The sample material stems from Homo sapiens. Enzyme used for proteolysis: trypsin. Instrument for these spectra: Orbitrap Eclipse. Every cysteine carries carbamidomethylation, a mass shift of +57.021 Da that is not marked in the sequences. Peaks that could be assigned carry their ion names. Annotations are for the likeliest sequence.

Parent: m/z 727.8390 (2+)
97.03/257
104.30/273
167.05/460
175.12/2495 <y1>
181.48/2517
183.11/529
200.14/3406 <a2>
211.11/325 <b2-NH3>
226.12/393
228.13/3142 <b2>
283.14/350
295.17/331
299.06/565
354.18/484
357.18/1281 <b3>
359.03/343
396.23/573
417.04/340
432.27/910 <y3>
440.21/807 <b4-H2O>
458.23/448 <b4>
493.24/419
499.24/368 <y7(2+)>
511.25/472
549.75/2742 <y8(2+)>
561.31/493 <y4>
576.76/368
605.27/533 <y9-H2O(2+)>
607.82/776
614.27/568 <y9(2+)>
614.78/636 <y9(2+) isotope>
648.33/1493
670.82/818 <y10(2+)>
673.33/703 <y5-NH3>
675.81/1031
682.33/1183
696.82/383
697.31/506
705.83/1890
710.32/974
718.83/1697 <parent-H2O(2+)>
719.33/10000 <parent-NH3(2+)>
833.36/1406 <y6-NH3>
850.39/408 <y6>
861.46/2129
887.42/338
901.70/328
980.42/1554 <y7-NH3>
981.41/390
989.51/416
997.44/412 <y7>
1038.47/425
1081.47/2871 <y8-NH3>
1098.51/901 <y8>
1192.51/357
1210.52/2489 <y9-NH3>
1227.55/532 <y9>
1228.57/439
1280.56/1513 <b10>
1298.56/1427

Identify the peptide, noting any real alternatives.
NLETFCEETRR 0.99